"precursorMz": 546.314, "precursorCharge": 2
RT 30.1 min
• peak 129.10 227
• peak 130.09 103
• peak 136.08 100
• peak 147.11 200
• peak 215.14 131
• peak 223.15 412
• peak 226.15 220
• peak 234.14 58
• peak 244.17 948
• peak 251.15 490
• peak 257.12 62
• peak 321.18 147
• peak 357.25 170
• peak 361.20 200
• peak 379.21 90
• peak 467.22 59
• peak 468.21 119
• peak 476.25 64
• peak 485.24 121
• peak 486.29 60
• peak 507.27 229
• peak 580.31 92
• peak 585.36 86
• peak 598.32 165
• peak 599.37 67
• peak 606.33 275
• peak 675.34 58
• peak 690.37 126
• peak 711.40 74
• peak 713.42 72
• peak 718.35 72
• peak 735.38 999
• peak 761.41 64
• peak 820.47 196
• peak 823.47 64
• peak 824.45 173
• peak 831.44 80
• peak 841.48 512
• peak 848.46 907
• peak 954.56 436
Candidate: HLQQVELPK (0.99)
Share of listed intensity explained: 85%
Bonds covered: 8 of 8
Source protein: Carbamoyl phosphate synthase small chain (carA, P63729)
Protein's organism: Staphylococcus aureus
Residues the ladder does not order: none
What each peak is:
• peak 129.10 227 y1-H2O
• peak 130.09 103 y1-NH3
• peak 136.08 100 ?
• peak 147.11 200 y1
• peak 215.14 131 ?
• peak 223.15 412 a2
• peak 226.15 220 y2-H2O
• peak 234.14 58 ?
• peak 244.17 948 y2
• peak 251.15 490 b2
• peak 257.12 62 internal QQ
• peak 321.18 147 ?
• peak 357.25 170 y3
• peak 361.20 200 b3-H2O
• peak 379.21 90 b3
• peak 467.22 59 ?
• peak 468.21 119 ?
• peak 476.25 64 ?
• peak 485.24 121 internal QQVE
• peak 486.29 60 y4
• peak 507.27 229 b4
• peak 580.31 92 ?
• peak 585.36 86 y5
• peak 598.32 165 ?
• peak 599.37 67 ?
• peak 606.33 275 b5
• peak 675.34 58 ?
• peak 690.37 126 ?
• peak 711.40 74 ?
• peak 713.42 72 y6
• peak 718.35 72 b6-NH3
• peak 735.38 999 b6
• peak 761.41 64 ?
• peak 820.47 196 a7
• peak 823.47 64 y7-H2O
• peak 824.45 173 y7-NH3
• peak 831.44 80 b7-NH3
• peak 841.48 512 y7
• peak 848.46 907 b7
• peak 954.56 436 y8

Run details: Species: Staphylococcus aureus. The study asks how host-mediated stress (acidic pH, neutrophils, murine abscesses) and antibiotic treatment promote antibiotic-tolerant persisters in Staphylococcus aureus. Proteomics of insoluble protein fractions was used to link protein aggregation with dormancy and regrowth. Sample conditions: extract: insoluble protein fraction, trypsin digest. Enzyme: trypsin. The mass spectrometer was Q Exactive.